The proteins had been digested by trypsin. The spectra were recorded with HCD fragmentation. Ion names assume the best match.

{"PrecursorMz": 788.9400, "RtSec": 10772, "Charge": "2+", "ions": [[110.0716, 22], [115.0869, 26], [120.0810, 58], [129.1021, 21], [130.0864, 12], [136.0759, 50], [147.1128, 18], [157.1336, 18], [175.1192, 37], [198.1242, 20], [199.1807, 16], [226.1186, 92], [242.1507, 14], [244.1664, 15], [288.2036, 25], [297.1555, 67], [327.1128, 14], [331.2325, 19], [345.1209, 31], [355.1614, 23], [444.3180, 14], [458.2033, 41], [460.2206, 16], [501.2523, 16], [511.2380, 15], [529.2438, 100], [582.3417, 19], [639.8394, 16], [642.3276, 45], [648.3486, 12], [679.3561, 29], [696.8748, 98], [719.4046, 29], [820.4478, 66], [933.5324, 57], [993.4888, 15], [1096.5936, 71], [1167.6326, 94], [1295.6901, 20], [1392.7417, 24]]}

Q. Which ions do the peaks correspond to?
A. 175.1192 -> y1, 288.2036 -> y2, 582.3417 -> y4, 719.4046 -> y5, 820.4478 -> y6, 933.5324 -> y7, 1096.5936 -> y8, 1167.6326 -> y9, 1295.6901 -> y10, 648.3486 -> y10 2+, 1392.7417 -> y11, 696.8748 -> y11 2+, 639.8394 -> y10-NH3 2+, 157.1336 -> a2, 198.1242 -> int. PQ-CO, 226.1186 -> int. PQ, 297.1555 -> int. APQ, 460.2206 -> int. PQAY, 110.0716 -> imm H, 120.0810 -> imm F, 136.0759 -> imm Y

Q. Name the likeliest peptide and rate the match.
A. LAPQAYLTHFFLR (very strong, 99%)

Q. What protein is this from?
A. TLC domain-containing protein 1 (TLCD1, Q96CP7), residues 184 to 196.

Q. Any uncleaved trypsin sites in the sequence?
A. Missed sites: 0.

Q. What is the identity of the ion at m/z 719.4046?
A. m/z 719.4046: y5, the last 5 residues (HFFLR), charge 1+.

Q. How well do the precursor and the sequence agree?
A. By calculation the m/z is 788.9354, which means an error of +5.9 ppm.